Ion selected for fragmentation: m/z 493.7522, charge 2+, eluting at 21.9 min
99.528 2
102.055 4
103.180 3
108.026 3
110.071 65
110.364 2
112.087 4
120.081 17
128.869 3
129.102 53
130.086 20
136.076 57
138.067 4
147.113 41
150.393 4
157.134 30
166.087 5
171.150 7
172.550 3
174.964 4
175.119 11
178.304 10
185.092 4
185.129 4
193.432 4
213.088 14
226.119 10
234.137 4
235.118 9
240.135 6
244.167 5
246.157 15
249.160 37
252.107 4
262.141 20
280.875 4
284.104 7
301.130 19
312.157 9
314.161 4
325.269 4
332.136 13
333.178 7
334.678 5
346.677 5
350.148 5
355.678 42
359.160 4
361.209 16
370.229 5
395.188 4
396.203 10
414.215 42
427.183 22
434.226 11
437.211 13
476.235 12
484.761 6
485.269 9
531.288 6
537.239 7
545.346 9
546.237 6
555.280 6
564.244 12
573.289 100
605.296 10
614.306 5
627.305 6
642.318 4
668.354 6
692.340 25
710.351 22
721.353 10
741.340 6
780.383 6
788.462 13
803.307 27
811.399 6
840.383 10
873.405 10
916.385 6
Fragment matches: 147.113: y1 | 262.141: y2 | 361.209: y3 | 476.235: y4 | 573.289: y5 | 710.351: y6 | 355.678: y6 2+ | 873.405: y7 | 437.211: y7 2+ | 414.215: b3 | 840.383: b7 | 129.102: y1-H2O | 130.086: y1-NH3 | 555.280: y5-H2O | 692.340: y6-H2O | 346.677: y6-H2O 2+ | 396.203: b3-H2O | 249.160: a2 | 185.092: int. PN[Deamidated]-CO | 213.088: int. PN[Deamidated] | 235.118: int. HP | 301.130: int. YH | 312.157: int. PN[Deamidated]V | 350.148: int. HPN[Deamidated] | 427.183: int. PN[Deamidated]VD | 110.071: imm. H | 136.076: imm. Y
Top candidate: IYHPN[Deamidated]VDK
P(correct): 99%
Other possibilities: nothing close
Modified residues: deamidation on N5; Calculated monoisotopic mass: 985.4869 Da; Bonds covered: 7 of 7; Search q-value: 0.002

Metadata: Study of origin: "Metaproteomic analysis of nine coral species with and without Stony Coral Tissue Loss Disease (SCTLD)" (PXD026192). Sample conditions: organism: Pseudodiploria clivosa; material: coral nubbin (tissue with skeleton). The digesting enzyme was trypsin. The experiment used Orbitrap Fusion Lumos as its mass spectrometer.